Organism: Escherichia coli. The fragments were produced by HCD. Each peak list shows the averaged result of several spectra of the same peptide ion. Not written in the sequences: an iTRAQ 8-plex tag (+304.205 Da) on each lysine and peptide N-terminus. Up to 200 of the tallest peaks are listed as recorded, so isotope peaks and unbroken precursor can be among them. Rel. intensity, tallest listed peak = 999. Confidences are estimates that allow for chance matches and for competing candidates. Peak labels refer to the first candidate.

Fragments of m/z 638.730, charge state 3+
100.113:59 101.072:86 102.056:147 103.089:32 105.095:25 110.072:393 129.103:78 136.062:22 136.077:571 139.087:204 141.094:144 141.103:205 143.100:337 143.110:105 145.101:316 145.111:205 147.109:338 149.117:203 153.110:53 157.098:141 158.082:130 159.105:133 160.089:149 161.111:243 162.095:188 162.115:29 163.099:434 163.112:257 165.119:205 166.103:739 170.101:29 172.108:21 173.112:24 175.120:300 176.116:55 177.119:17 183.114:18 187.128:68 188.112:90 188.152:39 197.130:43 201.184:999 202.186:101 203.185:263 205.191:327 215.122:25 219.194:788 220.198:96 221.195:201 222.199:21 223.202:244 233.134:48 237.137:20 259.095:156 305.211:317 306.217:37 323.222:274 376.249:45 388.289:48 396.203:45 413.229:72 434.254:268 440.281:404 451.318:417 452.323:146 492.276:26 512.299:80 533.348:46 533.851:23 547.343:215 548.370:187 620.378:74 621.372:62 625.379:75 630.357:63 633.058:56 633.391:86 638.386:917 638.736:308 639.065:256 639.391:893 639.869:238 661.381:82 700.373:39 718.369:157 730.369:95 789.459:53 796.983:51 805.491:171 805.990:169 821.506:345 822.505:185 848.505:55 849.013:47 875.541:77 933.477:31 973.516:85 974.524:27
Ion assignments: y1 +R = 175.120 | y3 +HT = 413.229 | y4 +V = 512.299 | y5 +I = 625.379 | y7 +PV = 821.506 | b1 +E = 434.254 | b2 +L = 547.343 | b3 +N = 661.381 | y3-NH3 = 396.203 | a3 = 633.391 | p-NH3^3 = 633.058 | p^3 = 638.736 | immonium E = 102.056 | immonium H = 110.072 | whole tag = 305.211 | whole tag iso1 = 306.217 | p^3 iso1 = 639.065 | y7 iso1 = 822.505
Candidates:
1. ELNKPVIVHTR	0.90
Mods: only the fixed ones
Chemical formula: C72[13C]14H148N24[15N]2O22
Share of listed intensity explained: 19%
Cleavages seen: 8 of 10
From protein: Uncharacterized metal-dependent hydrolase YcfH (ycfH, P0AFQ7)
Protein positions: 122-132
Taxon: Escherichia coli
Order not shown by the fragments: P5-V6, H9-T10